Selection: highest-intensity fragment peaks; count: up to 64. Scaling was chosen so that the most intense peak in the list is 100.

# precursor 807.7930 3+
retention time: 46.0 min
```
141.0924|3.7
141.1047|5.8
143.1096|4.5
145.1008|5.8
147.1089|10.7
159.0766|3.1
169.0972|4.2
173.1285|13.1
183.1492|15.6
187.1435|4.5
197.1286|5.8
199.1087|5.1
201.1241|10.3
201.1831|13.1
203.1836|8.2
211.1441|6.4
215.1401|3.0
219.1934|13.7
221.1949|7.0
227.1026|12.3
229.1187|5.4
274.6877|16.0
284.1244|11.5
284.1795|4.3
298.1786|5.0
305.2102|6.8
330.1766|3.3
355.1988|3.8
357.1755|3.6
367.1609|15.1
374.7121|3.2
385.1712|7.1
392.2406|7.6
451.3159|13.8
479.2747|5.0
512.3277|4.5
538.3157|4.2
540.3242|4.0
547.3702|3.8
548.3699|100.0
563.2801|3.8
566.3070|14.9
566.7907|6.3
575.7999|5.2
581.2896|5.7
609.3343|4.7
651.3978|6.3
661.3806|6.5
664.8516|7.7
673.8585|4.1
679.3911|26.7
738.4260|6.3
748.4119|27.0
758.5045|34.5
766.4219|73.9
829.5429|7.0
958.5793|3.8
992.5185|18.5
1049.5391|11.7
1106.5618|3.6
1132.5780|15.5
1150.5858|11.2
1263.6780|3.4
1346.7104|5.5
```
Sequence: [iTRAQ8plex]-SSSLSPEGTLTVEAPLPK[iTRAQ8plex], 99%
PTMs: an iTRAQ 8-plex tag on the N-terminus and an iTRAQ 8-plex tag on K18
Elemental formula: C93[13C]14H181N25[15N]2O35
Precursor mass error: -2.1 ppm
Share of listed intensity explained: 76%
Backbone bonds with an ion: 14 of 17
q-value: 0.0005
Specificity: one end was not made by the enzyme
Ions assigned: 451.32 y1, 548.37 y2, 274.69 y2(2+), 758.50 y4, 829.54 y5, 958.58 y6, 392.24 b1, 479.27 b2, 566.31 b3, 679.39 b4, 766.42 b5, 992.52 b7, 1049.54 b8, 1150.59 b9, 1263.68 b10, 661.38 b4-H2O, 748.41 b5-H2O, 1132.58 b9-H2O, 1346.71 b11-H2O, 538.32 a3, 651.40 a4, 738.43 a5, 159.08 int(GT), 169.10 int(AP), 173.13 int(SL-CO), 183.15 int(PL-CO), 187.14 int(TL-CO), 197.13 int(TL-H2O), 199.11 int(PE-CO), 201.12 int(SL), 211.14 int(PL), 215.14 int(TL), 227.10 int(PE), 229.12 int(VE), 284.12 int(PEG), 385.17 int(PEGT), 305.21 whole tag

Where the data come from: Origin (species): Capra hircus. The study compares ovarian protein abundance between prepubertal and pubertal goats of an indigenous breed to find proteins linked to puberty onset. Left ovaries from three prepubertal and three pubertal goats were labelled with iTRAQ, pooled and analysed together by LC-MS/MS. Sample conditions: strain: Anhui white goat; material: ovary; itraq mix: prepubertal and pubertal ovaries. Protein digestion was performed with trypsin. Analysis was carried out on Q Exactive HF.